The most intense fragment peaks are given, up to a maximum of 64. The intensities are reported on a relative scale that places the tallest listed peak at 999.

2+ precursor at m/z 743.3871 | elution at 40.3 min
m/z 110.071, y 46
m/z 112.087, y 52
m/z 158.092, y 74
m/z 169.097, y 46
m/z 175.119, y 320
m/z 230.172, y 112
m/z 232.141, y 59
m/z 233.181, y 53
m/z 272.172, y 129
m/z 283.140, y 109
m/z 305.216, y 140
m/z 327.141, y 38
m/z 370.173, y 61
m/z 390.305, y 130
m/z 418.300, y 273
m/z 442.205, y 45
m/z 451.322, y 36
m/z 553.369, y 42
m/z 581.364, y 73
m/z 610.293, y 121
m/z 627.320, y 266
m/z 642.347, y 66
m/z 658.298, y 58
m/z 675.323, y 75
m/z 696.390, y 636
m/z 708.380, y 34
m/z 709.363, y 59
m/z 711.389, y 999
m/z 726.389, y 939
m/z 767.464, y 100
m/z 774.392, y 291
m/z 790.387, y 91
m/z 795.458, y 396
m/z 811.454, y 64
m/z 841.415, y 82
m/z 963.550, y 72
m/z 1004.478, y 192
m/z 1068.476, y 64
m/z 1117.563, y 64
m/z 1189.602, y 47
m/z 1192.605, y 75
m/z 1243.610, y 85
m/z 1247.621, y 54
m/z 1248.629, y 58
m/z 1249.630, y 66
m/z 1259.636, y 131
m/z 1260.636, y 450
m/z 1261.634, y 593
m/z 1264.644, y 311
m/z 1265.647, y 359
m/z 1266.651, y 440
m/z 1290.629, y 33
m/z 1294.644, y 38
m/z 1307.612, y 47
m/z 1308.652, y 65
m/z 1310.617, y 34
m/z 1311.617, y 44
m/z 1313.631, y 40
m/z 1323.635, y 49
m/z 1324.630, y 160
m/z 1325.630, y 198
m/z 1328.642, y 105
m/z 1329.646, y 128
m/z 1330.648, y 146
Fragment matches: y1 at 175.119 | y7 at 790.387 | y9 at 1068.476 | b1 at 418.300 | b2 at 581.364 | b3 at 696.390 | b4 at 795.458 | b6 at 963.550 | y1-NH3 at 158.092 | y6-CH4SO at 627.320 | y7-CH4SO at 726.389 | y8-CH4SO at 841.415 | y9-CH4SO at 1004.478 | b9-NH3 at 1294.644 | a1 at 390.305 | a2 at 553.369 | a4 at 767.464 | precursor-CH4SO^2 at 711.389 | PAN internal at 283.140 | PANS internal at 370.173 | imm(R-NH3) at 112.087 | cleaved tag at 305.216
Shortlist:
1. [+304.2071]-LYDVPANSM[+15.9949]R (0.99)
Modifications: a TMTpro tag on the N-terminus and oxidation on M9; Theoretical neutral mass: 1484.7618 Da; Precursor error: -1.5 ppm; Explained intensity: 50%; Backbone bonds with an ion: 6 of 9; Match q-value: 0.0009; Organism: Homo sapiens; Neutral mass: 1484.760 Da; Order taken from the database: P5-A6, N7-M9

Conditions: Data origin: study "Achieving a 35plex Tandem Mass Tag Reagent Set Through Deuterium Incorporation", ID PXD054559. Sample origin: Homo sapiens. The sample: material: cells. Digest: trypsin. Peptides were fragmented with HCD.